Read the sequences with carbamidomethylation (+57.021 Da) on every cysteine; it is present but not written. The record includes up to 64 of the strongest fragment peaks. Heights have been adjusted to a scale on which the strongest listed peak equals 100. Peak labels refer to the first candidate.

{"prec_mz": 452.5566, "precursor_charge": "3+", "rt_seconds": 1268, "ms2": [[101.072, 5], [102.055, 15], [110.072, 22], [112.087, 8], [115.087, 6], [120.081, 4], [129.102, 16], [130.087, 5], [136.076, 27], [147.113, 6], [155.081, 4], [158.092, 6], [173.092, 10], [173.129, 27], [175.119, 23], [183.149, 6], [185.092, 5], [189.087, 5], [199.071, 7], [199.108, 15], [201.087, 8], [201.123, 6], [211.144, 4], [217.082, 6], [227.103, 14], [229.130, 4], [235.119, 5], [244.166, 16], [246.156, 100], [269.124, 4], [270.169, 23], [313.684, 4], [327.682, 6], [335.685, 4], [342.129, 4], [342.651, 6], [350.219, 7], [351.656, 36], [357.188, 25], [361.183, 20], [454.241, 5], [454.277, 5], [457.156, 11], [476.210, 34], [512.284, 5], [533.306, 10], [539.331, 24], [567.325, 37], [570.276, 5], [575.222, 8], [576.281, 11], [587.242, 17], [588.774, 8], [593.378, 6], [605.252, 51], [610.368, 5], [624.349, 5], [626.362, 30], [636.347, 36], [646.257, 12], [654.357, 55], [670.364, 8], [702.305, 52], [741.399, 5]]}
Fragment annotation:
175.119 y1
246.156 y2
361.183 y3
476.210 y4
605.252 y5
702.305 y6
351.656 y6^2+
201.087 b2
357.188 b3
454.241 b4
567.325 b5
654.357 b6
327.682 b6^2+
158.092 y1-17
229.130 y2-17
587.242 y5-18
342.651 y6-18^2+
636.347 b6-18
173.092 a2
539.331 a5
626.362 a6
173.129 internal LS-28
183.149 internal PL-28
185.092 internal SP
199.108 internal PE-28
201.123 internal LS
211.144 internal PL
227.103 internal PE
342.129 internal PED
454.277 internal RPLS
457.156 internal PEDD
102.055 imm(E)
112.087 imm(R-17)
Best hit: AERPLSPEDDAR
Confidence: 99%
Mods: none
Chemical formula: C55H90N18O22
Mass error: +0.2 ppm
Explained intensity: 73%
Cleavages seen: 10 of 11
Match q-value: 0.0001
From protein: Nuclear prelamin A recognition factor-like protein (CIAO3, A0A671YFW0)
Residues: 426-437
Organism: Sparus aurata
Residues whose order the peaks leave open: A1-E2

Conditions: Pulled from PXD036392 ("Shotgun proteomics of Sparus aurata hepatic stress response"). The sample originates from Sparus aurata. Sample conditions: material: liver; trial: net handling; time: 45 days. Enzymatic digestion was performed using trypsin. The instrument in this experiment was Q Exactive.